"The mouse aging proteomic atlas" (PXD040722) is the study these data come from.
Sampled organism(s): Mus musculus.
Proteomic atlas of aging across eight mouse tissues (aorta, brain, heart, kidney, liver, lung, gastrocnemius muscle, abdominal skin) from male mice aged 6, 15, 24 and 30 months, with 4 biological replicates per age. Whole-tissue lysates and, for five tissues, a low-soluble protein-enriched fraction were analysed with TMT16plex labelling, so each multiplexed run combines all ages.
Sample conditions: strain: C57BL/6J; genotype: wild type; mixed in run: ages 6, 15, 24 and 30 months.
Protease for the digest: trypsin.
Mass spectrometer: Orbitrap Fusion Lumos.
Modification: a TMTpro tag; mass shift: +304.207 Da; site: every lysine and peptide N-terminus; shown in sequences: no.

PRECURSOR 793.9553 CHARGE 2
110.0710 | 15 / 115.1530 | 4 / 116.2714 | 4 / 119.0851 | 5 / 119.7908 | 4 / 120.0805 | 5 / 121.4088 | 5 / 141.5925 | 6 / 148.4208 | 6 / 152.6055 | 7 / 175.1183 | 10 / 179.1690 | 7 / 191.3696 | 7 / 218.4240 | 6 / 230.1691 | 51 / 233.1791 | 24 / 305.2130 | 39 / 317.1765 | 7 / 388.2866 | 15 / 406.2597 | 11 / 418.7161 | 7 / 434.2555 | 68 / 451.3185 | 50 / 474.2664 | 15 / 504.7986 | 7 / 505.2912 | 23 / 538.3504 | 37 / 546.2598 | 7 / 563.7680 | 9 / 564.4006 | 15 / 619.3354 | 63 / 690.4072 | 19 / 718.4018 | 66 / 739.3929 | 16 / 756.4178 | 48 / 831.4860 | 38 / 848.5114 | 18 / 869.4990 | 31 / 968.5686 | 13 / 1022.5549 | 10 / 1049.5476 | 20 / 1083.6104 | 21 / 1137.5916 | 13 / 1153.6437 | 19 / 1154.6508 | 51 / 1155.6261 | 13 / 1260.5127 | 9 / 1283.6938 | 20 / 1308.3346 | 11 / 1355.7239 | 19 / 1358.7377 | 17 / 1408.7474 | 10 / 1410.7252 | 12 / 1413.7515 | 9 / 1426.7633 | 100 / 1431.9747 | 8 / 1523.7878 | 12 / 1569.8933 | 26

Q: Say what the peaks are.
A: 451.3185 -> y_1 +K | 538.3504 -> y_2 +S | 756.4178 -> y_3 +W[Dioxidation] | 869.4990 -> y_4 +I | 968.5686 -> y_5 +V | 1153.6437 -> y_7 +AN | 434.2555 -> b_1 +E | 505.2912 -> b_2 +A | 619.3354 -> b_3 +N | 718.4018 -> b_4 +V | 831.4860 -> b_5 +I | 1049.5476 -> b_6 +W[Dioxidation] | 739.3929 -> y_3-NH3 | 406.2597 -> a_1 | 690.4072 -> a_4 | 305.2130 -> intact tag

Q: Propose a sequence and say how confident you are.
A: EANVIW[Dioxidation]SK, probability 0.90

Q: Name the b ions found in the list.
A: b1, b2, b3, b4, b5 and b6.